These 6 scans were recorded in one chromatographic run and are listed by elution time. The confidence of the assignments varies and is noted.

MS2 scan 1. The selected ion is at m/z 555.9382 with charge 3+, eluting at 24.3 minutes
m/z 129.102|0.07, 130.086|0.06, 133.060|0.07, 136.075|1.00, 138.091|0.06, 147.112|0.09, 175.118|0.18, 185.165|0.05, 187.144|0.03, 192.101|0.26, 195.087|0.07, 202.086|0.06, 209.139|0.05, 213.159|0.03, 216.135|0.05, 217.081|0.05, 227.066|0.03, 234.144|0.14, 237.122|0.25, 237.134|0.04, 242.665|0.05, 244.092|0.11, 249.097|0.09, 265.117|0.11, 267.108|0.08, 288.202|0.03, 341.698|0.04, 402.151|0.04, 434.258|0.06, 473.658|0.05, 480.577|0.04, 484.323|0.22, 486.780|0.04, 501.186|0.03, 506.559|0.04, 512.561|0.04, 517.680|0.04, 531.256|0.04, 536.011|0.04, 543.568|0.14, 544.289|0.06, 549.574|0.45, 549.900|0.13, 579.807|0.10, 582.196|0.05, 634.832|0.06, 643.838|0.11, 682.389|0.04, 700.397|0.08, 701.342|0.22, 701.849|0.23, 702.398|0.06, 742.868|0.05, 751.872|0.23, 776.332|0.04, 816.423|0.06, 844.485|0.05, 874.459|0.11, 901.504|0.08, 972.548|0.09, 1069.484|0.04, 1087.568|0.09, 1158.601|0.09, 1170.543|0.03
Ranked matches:
  YTDQADAS[Dehydrated]GNKVTVSK [80%]
  none of these [20%]
Peak annotations: 129.10 [y1-18]; 130.09 [y1-17]; 136.08 [immonium Y]; 147.11 [y1]; 216.14 [y2-18]; 217.08 [internal TD]; 234.14 [y2]; 237.12 [a2]; 244.09 [internal DQ]; 265.12 [b2]; 434.26 [y4]; 486.78 [y10^2]; 544.29 [y11^2]; 579.81 [y12^2]; 634.83 [y13-18^2]; 643.84 [y13^2]; 701.34 [y14^2]; 701.85 [y14^2 M+1]; 742.87 [y15-18^2]; 751.87 [y15^2]; 901.50 [y9]; 972.55 [y10]; 1087.57 [y11]; 1158.60 [y12]

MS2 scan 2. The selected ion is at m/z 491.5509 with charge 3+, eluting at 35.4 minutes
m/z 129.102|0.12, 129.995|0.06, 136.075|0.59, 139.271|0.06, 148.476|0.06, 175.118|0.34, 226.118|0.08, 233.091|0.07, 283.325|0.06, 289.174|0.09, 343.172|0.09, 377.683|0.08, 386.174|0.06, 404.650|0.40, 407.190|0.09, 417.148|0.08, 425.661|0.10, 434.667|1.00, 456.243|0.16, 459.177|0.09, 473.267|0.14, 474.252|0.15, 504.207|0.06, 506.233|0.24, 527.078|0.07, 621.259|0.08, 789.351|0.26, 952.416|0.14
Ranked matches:
  YNDKYPADYAD[Dehydrated]R [85%]
  none of these [15%]
Peak annotations: 136.08 [immonium Y]; 175.12 [y1]; 343.17 [y3]; 386.17 [y7-18^2]; 407.19 [internal DKY]; 504.21 [b4-17]; 506.23 [y4]; 621.26 [y5]; 789.35 [y7]; 952.42 [y8]

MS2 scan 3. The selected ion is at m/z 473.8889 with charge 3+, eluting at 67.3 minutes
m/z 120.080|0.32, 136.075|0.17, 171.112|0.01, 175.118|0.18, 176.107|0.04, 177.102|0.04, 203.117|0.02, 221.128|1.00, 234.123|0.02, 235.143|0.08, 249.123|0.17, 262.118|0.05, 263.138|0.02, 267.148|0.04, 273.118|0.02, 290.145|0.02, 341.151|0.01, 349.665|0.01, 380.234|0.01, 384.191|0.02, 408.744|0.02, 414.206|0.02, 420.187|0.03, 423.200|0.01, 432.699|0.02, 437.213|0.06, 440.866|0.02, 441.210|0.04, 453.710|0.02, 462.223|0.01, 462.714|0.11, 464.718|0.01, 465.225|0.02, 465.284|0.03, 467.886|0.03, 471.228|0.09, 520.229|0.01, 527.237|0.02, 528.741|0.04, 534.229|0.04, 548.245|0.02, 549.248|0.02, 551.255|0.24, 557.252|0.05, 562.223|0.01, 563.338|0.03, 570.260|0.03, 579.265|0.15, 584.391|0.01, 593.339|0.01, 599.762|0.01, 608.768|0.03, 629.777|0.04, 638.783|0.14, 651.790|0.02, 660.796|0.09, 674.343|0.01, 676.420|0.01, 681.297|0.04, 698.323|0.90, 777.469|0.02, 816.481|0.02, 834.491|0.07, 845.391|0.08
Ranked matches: none found

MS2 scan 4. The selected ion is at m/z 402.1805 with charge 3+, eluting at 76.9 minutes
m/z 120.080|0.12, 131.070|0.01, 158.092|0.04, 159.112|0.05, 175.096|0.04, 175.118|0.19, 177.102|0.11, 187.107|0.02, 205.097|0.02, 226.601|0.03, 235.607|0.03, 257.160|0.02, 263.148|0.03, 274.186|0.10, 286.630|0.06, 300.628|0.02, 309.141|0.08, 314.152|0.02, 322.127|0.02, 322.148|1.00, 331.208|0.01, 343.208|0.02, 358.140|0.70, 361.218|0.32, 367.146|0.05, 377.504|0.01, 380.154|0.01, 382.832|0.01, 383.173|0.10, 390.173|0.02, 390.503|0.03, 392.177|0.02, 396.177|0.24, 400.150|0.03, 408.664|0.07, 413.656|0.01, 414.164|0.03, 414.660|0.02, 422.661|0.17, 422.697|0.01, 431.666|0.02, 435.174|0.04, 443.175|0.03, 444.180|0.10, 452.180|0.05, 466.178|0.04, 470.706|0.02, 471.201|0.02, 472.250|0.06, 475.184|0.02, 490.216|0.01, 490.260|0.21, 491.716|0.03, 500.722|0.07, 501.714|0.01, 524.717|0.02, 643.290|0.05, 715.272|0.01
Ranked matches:
  GFLPFDESVR plus a calcium ion in place of two protons (+37.947 Da), site not determined [90%]
Peak annotations: 120.08 [immonium F]; 158.09 [y1-17]; 175.12 [y1]; 177.10 [a2]; 205.10 [b2]; 257.16 [y2-17]; 274.19 [y2]; 343.21 [y3-18]; 361.22 [y3]; 383.17 [y9^3]; 396.18 [prec-18^3]; 435.17 [y7-18^2]; 444.18 [y7^2]; 472.25 [y4-18]; 490.26 [y4]; 491.72 [y8-18^2]; 500.72 [y8^2]; 715.27 [b6]

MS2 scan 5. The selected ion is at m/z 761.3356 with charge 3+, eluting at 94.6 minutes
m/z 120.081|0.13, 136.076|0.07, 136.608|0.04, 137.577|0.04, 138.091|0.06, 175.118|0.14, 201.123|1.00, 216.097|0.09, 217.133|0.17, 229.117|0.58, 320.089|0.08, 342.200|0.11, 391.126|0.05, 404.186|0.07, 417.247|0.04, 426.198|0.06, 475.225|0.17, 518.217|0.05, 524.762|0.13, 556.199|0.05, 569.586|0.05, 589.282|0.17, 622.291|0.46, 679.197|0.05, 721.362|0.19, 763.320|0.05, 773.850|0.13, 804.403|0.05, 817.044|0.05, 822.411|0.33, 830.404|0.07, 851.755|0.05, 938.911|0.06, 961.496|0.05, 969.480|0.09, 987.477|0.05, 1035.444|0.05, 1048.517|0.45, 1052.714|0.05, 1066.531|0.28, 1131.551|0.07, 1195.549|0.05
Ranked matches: unknown

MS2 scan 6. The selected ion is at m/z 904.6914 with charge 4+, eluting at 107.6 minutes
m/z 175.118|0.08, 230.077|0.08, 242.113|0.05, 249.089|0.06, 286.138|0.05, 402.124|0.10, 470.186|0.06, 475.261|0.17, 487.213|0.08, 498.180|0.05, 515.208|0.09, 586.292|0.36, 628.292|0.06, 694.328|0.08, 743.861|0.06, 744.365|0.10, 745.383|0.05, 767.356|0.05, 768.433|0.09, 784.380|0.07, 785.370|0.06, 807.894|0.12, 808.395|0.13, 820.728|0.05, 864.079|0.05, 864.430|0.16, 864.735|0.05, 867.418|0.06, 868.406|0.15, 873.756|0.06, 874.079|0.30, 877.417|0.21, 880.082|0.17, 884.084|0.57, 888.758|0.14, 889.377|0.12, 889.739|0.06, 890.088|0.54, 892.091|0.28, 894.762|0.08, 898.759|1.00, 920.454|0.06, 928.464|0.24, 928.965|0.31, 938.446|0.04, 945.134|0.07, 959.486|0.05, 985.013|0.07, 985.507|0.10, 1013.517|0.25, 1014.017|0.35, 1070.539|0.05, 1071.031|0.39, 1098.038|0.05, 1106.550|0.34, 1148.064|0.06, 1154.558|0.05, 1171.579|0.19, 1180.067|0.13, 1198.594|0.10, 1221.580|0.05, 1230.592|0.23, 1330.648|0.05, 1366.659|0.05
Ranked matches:
  NDDGLLGVTASITM[Oxidation]AN[Deamidated]GIQLQVTDPDRNVDTAQR [98%]
Peak annotations: 175.12 [y1]; 230.08 [b2]; 249.09 [internal TM[Oxidation]]; 286.14 [internal DGL]; 402.12 [b4]; 475.26 [y4]; 487.21 [a5]; 498.18 [b5-17]; 515.21 [b5]; 586.29 [y10^2]; 628.29 [b6]; 694.33 [y12^2]; 743.86 [y13^2]; 744.37 [y13^2 M+1]; 767.36 [b8-17]; 784.38 [b8]; 807.89 [y14^2]; 808.40 [y14^2 M+1]; 820.73 [y22^3]; 864.43 [y15^2]; 867.42 [b9-18]; 868.41 [b9-17]; 928.46 [y16^2]; 928.97 [y16^2 M+1]; 985.01 [y17^2]; 985.51 [y17^2 M+1]; 1013.52 [y18^2]; 1014.02 [y18^2 M+1]; 1071.03 [y19^2]; 1098.04 [y20-17^2]; 1106.55 [y20^2]; 1148.06 [y21-64^2]; 1154.56 [y10-17]; 1171.58 [y10]; 1180.07 [y21^2]; 1198.59 [y22-64^2]; 1221.58 [y22-18^2]; 1230.59 [y22^2]; 1330.65 [y24^2]

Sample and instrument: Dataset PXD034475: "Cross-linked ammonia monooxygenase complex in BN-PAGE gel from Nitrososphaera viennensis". Species sampled: Nitrososphaera viennensis EN76. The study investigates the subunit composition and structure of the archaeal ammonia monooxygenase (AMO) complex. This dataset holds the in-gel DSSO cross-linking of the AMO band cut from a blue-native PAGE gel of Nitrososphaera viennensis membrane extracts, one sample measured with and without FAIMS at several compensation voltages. Sample details: strain: EN76; material: membrane protein complex (ammonia monooxygenase band); treatment: DSSO cross-linking; medium: freshwater medium with ammonium chloride and pyruvate, continuous culture; extract: DDM membrane extract, BN-PAGE band 7. For digestion, trypsin was used. Setup: Q Exactive HF, HCD.